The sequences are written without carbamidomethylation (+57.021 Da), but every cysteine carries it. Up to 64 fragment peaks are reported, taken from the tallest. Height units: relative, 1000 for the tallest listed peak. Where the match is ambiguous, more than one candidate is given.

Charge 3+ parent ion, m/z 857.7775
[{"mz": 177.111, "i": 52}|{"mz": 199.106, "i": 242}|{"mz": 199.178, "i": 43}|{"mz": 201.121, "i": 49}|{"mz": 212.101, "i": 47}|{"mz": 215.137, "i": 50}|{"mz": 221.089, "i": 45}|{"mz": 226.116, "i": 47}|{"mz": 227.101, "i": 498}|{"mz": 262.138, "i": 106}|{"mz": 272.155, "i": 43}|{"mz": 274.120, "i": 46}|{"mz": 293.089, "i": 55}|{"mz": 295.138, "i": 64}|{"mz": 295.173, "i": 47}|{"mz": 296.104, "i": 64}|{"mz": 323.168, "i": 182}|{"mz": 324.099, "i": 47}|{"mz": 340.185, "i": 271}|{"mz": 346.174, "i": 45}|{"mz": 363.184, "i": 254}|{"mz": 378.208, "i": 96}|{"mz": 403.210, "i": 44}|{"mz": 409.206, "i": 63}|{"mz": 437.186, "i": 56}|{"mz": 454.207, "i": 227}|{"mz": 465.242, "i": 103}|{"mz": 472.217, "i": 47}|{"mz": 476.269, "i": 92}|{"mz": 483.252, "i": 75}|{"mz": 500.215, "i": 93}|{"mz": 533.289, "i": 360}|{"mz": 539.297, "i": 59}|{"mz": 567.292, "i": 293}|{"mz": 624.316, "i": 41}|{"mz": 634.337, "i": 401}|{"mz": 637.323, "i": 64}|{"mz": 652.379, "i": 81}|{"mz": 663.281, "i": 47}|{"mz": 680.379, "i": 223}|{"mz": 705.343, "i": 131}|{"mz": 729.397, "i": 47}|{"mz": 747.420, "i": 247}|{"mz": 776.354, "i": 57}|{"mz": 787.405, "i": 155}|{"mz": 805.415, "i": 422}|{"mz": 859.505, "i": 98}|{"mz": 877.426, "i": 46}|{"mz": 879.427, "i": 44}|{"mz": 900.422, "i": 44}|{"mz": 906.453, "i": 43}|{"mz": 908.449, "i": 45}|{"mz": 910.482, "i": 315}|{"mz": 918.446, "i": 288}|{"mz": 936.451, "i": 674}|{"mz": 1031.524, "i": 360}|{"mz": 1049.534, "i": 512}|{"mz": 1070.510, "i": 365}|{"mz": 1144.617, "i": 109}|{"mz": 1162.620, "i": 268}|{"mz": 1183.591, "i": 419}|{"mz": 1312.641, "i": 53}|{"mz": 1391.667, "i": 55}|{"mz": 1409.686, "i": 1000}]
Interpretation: GPGGTLPGPAMLIPELCYLTGLTDK
Probability correct: 99%
Modifications: only the fixed ones | Theoretical neutral mass: 2570.3124 Da | Error: -0.7 ppm | Share of listed intensity explained: 85% | Bonds covered: 17 of 24 | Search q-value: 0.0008 | Taxon: Mus musculus | Neutral mass: 2570.311 Da | Residues whose order the peaks leave open: G1-G3, G4-L6, P7-G8, P9-A10, D24-K25
Fragment ions:
- 262.138: y2 +DK
- 363.184: y3 +T
- 476.269: y4 +L
- 533.289: y5 +G
- 634.337: y6 +T
- 747.420: y7 +L
- 910.482: y8 +Y
- 1070.510: y9 +C
- 1183.591: y10 +L
- 1312.641: y11 +E
- 1409.686: y12 +P
- 705.343: y12^2
- 212.101: b3 +GPG
- 483.252: b6 +GTL
- 637.323: b8 +PG
- 805.415: b10 +PA
- 936.451: b11 +M
- 1049.534: b12 +L
- 1162.620: b13 +I
- 1391.667: y12-18
- 465.242: b6-18
- 787.405: b10-18
- 918.446: b11-18
- 1031.524: b12-18
- 1144.617: b13-18
- 199.106: PE-28 internal
- 215.137: TL internal
- 226.116: GPA internal
- 227.101: PE internal
- 274.120: LC internal
- 296.104: CY-28 internal
- 323.168: PGPA internal
- 324.099: CY internal
- 340.185: IPE internal
- 454.207: PGPAM internal
- 500.215: PELC internal
- 567.292: PGPAML internal
- 776.354: PELCYL internal

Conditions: Source species: Mus musculus. Recorded for this sample: strain: C57BL/6J; material: testis; time: 8 weeks of age; extract: calmodulin immunoprecipitation eluate. Enzyme used for proteolysis: trypsin. The peptides were measured on Q Exactive HF. Fragment m/z values are singly charged equivalents where a charge could be assigned, and as recorded otherwise.